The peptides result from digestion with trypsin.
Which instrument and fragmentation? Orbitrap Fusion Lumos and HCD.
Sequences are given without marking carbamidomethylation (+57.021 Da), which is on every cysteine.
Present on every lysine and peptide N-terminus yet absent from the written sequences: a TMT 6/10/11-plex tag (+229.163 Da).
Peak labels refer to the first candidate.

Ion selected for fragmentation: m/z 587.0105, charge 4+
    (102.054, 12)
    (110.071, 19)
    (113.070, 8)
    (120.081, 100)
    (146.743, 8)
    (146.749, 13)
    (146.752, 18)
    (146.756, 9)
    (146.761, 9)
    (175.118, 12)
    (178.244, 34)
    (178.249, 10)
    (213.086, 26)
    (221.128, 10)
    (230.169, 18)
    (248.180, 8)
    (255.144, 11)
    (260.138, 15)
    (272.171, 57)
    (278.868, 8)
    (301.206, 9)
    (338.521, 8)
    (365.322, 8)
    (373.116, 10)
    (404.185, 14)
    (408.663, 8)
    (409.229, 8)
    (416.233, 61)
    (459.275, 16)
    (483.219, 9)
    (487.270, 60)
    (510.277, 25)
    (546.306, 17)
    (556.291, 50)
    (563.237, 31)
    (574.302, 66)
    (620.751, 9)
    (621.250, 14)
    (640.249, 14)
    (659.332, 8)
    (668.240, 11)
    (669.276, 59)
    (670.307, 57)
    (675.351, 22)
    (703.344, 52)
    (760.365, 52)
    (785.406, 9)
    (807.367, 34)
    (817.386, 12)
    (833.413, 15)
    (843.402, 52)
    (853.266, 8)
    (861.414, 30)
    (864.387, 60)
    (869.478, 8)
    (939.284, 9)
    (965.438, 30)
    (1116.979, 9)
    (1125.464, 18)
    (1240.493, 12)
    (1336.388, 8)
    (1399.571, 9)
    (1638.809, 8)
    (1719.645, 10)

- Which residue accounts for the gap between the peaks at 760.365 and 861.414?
  Gap: 101.049 | Match: threonine (T) | Residue mass: 101.048

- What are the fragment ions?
  175.118: y1, 272.171: y2, 409.229: y3, 510.277: y4, 670.307: y5, 807.367: y6, 404.185: y6++, 864.387: y7, 965.438: y8, 483.219: y8++, 1125.464: y9, 563.237: y9++, 1240.493: y10, 620.751: y10++, 669.276: y11++, 301.206: b1, 416.233: b2, 487.270: b3, 574.302: b4, 703.344: b5, 760.365: b6, 861.414: b7, 255.144: y2-NH3, 556.291: b4-H2O, 843.402: b7-H2O, 459.275: a3, 546.306: a4, 675.351: a5, 833.413: a7, 213.086: int PN(deam), 373.116: int PN(deam)C, 668.240: int PN(deam)CTGH, 102.054: Imm-E, 110.071: Imm-H, 120.081: Imm-F, 230.169: whole tag

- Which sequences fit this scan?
  AN(deam)ASEGTFPN(deam)CTGHCTHPR
Match confidence: very strong

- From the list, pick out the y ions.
  y1, y2, y3, y4, y5, y6, y7, y8, y9, y10 and y11.

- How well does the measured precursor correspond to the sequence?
  The calculated m/z is 587.0114, so the error is -1.5 ppm.

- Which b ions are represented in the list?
  b1, b2, b3, b4, b5, b6 and b7.